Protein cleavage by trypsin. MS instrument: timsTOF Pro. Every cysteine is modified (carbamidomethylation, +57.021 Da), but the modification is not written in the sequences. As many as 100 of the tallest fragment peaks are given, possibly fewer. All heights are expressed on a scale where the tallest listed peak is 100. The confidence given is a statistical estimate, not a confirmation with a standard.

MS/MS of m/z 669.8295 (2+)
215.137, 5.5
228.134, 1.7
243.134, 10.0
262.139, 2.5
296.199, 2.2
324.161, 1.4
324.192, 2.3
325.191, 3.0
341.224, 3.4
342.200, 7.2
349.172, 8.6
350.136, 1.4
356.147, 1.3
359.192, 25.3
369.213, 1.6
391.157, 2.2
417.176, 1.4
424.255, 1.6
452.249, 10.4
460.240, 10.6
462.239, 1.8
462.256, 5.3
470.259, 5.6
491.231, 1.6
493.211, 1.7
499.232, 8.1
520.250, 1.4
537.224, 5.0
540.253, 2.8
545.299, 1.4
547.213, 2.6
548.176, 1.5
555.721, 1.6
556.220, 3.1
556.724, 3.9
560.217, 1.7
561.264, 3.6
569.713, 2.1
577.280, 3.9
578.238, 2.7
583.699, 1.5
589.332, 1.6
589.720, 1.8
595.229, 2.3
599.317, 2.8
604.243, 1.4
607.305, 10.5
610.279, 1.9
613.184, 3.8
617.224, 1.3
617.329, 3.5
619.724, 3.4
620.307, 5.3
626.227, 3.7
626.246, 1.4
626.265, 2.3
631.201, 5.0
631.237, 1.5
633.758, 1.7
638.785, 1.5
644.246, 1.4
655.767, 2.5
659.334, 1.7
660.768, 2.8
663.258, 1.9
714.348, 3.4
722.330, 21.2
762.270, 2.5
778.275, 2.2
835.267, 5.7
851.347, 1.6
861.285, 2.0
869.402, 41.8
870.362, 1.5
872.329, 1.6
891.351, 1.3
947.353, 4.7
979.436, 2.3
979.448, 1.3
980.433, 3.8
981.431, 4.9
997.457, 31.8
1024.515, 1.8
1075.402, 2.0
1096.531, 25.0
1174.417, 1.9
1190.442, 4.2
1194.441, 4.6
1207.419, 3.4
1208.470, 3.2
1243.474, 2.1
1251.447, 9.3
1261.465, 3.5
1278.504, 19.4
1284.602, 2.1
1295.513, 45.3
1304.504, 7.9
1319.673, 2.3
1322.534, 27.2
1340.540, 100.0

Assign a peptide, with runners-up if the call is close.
{"ELVQFDFTPDK": "confident"}

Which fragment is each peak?
262.139 (y2), 359.192 (y3), 460.240 (y4), 607.305 (y5), 722.330 (y6), 869.402 (y7), 997.457 (y8), 499.232 (y8^2), 1096.531 (y9), 243.134 (b2), 342.200 (b3), 470.259 (b4), 617.329 (b5), 979.448 (y8-18), 980.433 (y8-17), 540.253 (y9-17^2), 324.192 (b3-18), 452.249 (b4-18), 599.317 (b5-18), 714.348 (b6-18), 215.137 (a2), 589.332 (a5), 391.157 (internal QFD)

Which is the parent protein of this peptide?
Lipid-A-disaccharide synthase (Amuc_2052, B2UP91), residues 319 to 329.

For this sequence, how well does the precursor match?
A theoretical m/z of 669.8324 puts the error at -4.4 ppm.

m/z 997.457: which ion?
The peak at m/z 997.457 belongs to y8, i.e. the last 8 residues (QFDFTPDK), charge 1+.

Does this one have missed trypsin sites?
No site was missed.